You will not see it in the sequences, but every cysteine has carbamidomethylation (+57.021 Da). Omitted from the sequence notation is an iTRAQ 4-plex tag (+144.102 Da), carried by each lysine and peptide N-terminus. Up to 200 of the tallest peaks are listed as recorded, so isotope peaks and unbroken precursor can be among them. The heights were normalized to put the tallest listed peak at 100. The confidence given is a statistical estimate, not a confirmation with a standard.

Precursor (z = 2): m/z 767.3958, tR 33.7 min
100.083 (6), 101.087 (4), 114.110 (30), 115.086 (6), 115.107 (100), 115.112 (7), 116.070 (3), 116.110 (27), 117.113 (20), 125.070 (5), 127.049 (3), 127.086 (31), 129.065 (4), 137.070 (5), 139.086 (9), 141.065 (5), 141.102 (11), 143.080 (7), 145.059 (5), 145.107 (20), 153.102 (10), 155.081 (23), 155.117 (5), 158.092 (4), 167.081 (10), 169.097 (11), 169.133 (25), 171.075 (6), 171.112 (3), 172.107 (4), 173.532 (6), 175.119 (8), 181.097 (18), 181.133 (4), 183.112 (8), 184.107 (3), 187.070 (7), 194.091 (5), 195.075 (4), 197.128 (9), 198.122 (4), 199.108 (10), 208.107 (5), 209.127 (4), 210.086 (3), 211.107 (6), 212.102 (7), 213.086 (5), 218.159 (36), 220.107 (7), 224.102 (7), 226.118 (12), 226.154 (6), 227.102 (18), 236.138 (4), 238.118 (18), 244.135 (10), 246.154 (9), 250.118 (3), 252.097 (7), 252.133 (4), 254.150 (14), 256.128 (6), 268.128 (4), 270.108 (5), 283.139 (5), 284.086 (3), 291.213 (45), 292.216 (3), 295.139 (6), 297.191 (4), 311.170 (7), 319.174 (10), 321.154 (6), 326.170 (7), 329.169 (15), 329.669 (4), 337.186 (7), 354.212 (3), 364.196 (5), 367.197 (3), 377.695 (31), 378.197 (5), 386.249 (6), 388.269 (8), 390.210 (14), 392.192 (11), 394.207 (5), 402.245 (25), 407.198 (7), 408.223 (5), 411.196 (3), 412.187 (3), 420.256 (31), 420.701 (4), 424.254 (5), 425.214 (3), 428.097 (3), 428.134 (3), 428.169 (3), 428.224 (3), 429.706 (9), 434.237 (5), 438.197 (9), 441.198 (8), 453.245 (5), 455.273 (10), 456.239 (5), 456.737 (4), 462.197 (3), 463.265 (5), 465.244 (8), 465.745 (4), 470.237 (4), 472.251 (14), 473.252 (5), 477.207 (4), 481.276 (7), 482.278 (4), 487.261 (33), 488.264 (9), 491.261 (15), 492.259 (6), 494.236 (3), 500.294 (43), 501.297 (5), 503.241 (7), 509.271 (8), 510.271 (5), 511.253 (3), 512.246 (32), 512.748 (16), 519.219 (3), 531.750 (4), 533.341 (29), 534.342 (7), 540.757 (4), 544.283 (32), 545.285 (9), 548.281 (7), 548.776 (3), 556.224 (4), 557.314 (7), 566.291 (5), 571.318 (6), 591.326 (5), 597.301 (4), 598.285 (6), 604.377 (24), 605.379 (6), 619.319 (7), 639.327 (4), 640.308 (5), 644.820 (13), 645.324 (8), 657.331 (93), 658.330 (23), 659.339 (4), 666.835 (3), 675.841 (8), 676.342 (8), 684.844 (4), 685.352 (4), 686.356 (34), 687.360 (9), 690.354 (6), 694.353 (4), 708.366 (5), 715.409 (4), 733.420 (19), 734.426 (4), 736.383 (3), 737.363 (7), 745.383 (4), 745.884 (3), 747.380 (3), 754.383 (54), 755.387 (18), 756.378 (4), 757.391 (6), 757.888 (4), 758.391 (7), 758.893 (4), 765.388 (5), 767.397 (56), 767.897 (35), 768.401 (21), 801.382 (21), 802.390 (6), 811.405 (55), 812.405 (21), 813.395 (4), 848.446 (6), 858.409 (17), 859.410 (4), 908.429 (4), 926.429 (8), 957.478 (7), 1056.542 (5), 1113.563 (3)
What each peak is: reporter 114.110 | reporter 115.107 | reporter 115.112 | reporter 116.110 | reporter 117.113 | a1 218.159 | b1 246.154 | y1 291.213 | y1+i 292.216 | internal PEV 326.170 | y2-18 402.245 | y2 420.256 | internal PEVD 441.198 | b3 472.251 | b3+i 473.252 | y3 533.341 | y3+i 534.342 | internal PEVDD 556.224 | b4 571.318 | y4 604.377 | y4+i 605.379 | y10^2 644.820 | y10^2+i 645.324 | y5-18 715.409 | y5 733.420 | y5+i 734.426 | p-18^2 758.391 | p-18^2+i 758.893 | p^2 767.397 | p^2+i 767.897 | p^2+2i 768.401 | y6 848.446
Best candidate: TPEVDDEALEK (99%)
Elemental formula: C60[13C]6H108N14[15N]2O25; Calculated monoisotopic mass: 1532.7814 Da; Explained intensity: 29%; Cleavages seen: 9 of 10; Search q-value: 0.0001; Protein: Beta-lactoglobulin (LGB, P02754); Protein's organism: Bos taurus; Stretches of unproven order: P2-E3

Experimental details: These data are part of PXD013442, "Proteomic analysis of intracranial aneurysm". The sample derives from Homo sapiens. The study examines the proteomic basis of intracranial aneurysm formation, rupture and subsequent cerebral vasospasm. Pooled brain vessel tissue and serum from three patient subgroups with intracranial aneurysm and a control group without cerebrovascular disorder were compared by iTRAQ labelling, with each run holding all four groups. Recorded for this sample: material: brain vessel tissue; groups in itraq mix: control and three intracranial aneurysm subgroups (pooled). Digest: trypsin. Spectra were acquired by HCD fragmentation; the instrument was LTQ Orbitrap.